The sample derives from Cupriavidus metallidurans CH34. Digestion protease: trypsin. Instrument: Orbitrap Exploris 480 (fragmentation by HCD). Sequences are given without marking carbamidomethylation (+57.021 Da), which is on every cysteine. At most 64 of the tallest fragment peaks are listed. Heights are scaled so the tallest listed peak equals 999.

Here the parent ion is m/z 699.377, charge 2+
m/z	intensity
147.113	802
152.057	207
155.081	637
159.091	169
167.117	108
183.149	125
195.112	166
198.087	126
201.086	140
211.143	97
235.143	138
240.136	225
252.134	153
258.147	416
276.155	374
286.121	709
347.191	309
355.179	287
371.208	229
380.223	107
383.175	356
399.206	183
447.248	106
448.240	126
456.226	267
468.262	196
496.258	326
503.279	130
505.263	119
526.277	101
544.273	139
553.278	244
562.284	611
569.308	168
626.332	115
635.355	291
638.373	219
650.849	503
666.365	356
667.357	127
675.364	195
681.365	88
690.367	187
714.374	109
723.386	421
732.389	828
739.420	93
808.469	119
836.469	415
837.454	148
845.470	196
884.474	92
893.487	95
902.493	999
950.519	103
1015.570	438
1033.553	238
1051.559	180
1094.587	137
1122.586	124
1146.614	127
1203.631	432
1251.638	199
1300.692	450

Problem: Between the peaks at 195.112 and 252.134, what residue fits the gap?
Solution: With a residue mass of 57.021, glycine (G) matches the gap of 57.022.

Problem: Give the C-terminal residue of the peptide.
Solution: Lysine [K].

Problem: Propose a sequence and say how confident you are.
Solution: PPGMLGIGIGGTAEK (0.99)

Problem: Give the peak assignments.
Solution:
147.11,y1
155.08,PG internal
167.12,a2
195.11,b2
201.09,AE internal
252.13,b3
258.15,y2-H2O
276.16,y2
286.12,PGM internal
347.19,y3
355.18,a4
383.18,b4
399.21,PGML internal
448.24,y4
456.23,PGMLG internal
468.26,a5
496.26,b5
505.26,y5
544.27,y6-H2O
553.28,b6
562.28,y6
569.31,PGMLGI internal
638.37,a7
650.85,y14++
666.37,b7
675.36,y7
690.37,precursor-H2O++
714.37,y8-H2O
723.39,b8
732.39,y8
808.47,a9
836.47,b9
845.47,y9
884.47,y10-H2O
893.49,b10
902.49,y10
950.52,b11
1015.57,y11
1033.55,b12-H2O
1051.56,b12
1122.59,b13
1146.61,y12
1203.63,y13
1251.64,b14
1300.69,y14

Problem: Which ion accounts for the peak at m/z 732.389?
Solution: At m/z 732.389: y8, corresponding to the last 8 residues (GIGGTAEK), charge 1+.

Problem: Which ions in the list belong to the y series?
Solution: y1, y2, y3, y4, y5, y6, y7, y8, y9, y10, y11, y12, y13 and y14.

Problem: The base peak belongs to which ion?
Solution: Ion: y10. m/z: 902.493. Corresponds to the last 10 residues (GIGIGGTAEK), charge 1+.

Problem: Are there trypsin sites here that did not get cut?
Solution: None.